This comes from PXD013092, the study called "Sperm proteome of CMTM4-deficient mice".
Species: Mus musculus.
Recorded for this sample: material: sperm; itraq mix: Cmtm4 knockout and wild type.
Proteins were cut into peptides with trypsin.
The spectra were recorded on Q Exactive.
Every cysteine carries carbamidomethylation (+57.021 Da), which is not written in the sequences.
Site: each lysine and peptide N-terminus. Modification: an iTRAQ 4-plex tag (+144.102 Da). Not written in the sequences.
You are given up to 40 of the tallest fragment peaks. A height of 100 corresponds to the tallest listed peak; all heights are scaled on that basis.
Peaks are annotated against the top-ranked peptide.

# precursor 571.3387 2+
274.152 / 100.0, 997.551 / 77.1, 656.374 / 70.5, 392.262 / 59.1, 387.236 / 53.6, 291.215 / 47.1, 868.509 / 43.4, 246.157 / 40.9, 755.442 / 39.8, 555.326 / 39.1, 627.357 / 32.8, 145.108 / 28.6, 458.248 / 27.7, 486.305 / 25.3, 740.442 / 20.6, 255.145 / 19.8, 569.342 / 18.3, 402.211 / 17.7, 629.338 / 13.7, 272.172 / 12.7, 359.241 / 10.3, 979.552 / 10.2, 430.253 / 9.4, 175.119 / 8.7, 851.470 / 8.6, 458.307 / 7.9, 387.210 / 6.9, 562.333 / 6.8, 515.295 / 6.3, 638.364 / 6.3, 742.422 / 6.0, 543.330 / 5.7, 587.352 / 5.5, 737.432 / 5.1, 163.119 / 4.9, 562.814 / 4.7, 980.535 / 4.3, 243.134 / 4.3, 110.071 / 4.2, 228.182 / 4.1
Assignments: intact tag at 145.108 | a1 at 246.157 | b1 at 274.152 | y1 at 291.215 | a2 at 359.241 | b2 at 387.236 | y2 at 392.262 | a3 at 458.307 | b3 at 486.305 | y3 at 555.326 | p-H2O²⁺ at 562.333 | b4-H2O at 569.342 | b4 at 587.352 | y4-H2O at 638.364 | y4 at 656.374 | y5-H2O at 737.432 | y5 at 755.442 | b6 at 851.470
Plausible peptides:
1. EIVTYTK 99%
Error: -0.5 ppm
Share of listed intensity explained: 62%
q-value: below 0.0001
From protein: Cytoplasmic dynein 1 intermediate chain 2 (Dync1i2, O88487)
Protein positions: 126-132
Protein's organism: Mus musculus